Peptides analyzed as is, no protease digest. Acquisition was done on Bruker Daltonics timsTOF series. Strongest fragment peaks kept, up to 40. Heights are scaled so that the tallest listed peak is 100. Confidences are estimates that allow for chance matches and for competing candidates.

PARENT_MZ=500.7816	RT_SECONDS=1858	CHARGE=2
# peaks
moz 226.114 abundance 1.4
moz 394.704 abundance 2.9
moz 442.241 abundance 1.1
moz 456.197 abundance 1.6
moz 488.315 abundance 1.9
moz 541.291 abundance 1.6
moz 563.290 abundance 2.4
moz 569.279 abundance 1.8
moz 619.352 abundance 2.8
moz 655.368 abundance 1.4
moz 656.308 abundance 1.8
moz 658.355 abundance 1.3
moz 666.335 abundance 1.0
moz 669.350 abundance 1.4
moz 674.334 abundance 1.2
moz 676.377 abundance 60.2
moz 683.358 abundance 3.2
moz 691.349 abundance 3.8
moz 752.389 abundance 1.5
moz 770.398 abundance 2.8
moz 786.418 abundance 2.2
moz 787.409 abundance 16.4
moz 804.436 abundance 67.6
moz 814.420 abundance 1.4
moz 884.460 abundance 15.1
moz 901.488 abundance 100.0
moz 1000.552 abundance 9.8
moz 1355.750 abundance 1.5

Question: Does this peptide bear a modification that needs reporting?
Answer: Modifications to report: none.

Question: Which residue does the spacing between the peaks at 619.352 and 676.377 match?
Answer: The gap equals 57.025 and corresponds to glycine (G), which has a residue mass of 57.021.

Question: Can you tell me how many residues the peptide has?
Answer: Peptide length = 9 residues.

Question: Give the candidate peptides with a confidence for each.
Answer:
  VPQGMRISL: 99%

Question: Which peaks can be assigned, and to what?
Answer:
488.315: y4
619.352: y5
676.377: y6
804.436: y7
901.488: y8
669.350: b6
786.418: y7-18
787.409: y7-17
884.460: y8-17
442.241: y8-18^2
1000.552: precursor
226.114: internal-PQ
683.358: internal-PQGMRI